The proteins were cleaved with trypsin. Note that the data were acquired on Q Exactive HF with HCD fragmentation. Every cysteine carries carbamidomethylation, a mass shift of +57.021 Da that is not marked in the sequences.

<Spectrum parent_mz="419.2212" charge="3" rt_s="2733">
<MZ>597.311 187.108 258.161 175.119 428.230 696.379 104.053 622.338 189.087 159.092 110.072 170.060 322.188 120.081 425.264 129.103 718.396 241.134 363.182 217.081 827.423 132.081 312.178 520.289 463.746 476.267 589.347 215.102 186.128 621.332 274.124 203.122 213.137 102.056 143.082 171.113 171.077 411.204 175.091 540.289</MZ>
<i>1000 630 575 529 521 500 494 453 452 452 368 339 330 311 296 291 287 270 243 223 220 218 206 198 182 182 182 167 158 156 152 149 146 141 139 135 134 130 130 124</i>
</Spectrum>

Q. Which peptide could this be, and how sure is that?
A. SELAHELIGMR (prob. 99%)

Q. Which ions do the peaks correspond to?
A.
175.119  y1
363.182  y3
476.267  y4
589.347  y5
718.396  y6
428.230  y7²⁺
463.746  y8²⁺
520.289  y9²⁺
217.081  b2
189.087  a2
322.188  int LAH
102.056  imm. E
104.053  imm. M
110.072  imm. H

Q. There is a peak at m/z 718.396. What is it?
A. Assignment for m/z 718.396: y6, i.e. the last 6 residues (ELIGMR), charge 1+.

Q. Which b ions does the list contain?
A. b2.